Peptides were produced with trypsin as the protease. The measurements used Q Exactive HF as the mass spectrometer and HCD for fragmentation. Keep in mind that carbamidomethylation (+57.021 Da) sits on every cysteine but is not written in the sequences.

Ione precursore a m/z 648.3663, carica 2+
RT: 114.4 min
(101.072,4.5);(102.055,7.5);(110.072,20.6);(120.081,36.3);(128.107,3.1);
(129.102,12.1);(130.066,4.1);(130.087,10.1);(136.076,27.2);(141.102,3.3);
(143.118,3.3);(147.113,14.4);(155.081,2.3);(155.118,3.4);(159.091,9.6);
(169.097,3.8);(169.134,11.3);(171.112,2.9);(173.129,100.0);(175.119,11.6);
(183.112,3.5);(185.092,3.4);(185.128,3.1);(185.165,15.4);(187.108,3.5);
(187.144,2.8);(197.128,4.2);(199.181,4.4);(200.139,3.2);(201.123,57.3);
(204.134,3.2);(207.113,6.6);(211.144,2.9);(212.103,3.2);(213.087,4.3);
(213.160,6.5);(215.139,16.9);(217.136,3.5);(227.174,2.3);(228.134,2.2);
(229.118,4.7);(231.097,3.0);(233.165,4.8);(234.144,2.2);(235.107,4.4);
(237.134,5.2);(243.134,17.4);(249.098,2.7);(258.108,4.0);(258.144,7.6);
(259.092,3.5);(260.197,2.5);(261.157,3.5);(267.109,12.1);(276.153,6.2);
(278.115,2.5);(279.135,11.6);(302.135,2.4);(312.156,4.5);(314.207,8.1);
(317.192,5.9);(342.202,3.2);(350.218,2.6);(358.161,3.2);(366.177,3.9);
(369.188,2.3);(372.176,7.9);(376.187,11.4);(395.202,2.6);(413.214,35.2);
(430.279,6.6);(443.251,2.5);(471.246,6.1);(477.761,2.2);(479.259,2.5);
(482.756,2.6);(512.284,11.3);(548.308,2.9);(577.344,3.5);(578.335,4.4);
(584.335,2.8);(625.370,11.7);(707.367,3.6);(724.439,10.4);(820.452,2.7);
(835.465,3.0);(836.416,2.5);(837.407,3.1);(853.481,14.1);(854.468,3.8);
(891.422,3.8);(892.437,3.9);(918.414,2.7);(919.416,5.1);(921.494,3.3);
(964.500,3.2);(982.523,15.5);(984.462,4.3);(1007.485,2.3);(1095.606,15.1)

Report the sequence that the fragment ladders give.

The neutral mass calculated from the precursor m/z 648.3663 and charge 2+ is 1294.718 Da.

y ions, from the C-terminus, starting at water plus a proton (19.018):
y1 147.113: +128.095 = K
y2 276.153: +129.040 = E
y3 413.214: +137.061 = H
y4 512.284: +99.070 = V
y5 625.370: +113.086 = L/I
y6 724.439: +99.069 = V
y7 853.481: +129.042 = E
y8 982.523: +129.042 = E
y9 1095.606: +113.083 = L/I
Last y ion to MH+: 200.12 = possibly L/I + S, or T + V

b ions, from the N-terminus, starting at a proton (1.007):
b2 201.123: +200.116 = possibly L/I + S, or T + V
b3 314.207: +113.084 = L/I
b4 443.251: +129.044 = E

Together the steps give [gap 200.116]LEEVLVHEK, with each open stretch written as its mass. L is written for L/I.

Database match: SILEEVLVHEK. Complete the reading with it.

SI accounts for the 200.116 gap (calc. 200.116).
Its calculated mass is 1294.713 Da, and the precursor gives 1294.718.

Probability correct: 99%
Explained peaks: 173.129 (a2), 201.123 (b2), 413.214 (y3), 110.072 (imm. H), 243.134 (internal-LE), 215.139 (internal-LE-CO), 982.523 (y8), 185.165 (internal-VL-CO), 1095.606 (y9), 147.113 (y1), 853.481 (y7), 267.109 (internal-HE), 129.102 (y1-H2O), 625.370 (y5), 512.284 (y4), 724.439 (y6), 130.087 (y1-NH3), 314.207 (b3), 372.176 (internal-LEE), 258.144 (y2-H2O), 102.055 (imm. E), 213.160 (internal-VL), 276.153 (y2), 471.246 (internal-LEEV), 237.134 (internal-VH), 229.118 (internal-EV), 199.181 (internal-IL-CO), 366.177 (internal-VHE), 183.112 (b2-H2O), 259.092 (internal-EE), 342.202 (internal-EVL), 358.161 (internal-EEV), 835.465 (y7-H2O), 231.097 (internal-EE-CO), 548.308 (y9++), 249.098 (internal-HE-H2O), 395.202 (y3-H2O), 482.756 (y8-H2O++), 350.218 (internal-LVH), 479.259 (internal-LVHE), 443.251 (b4), 227.174 (internal-IL)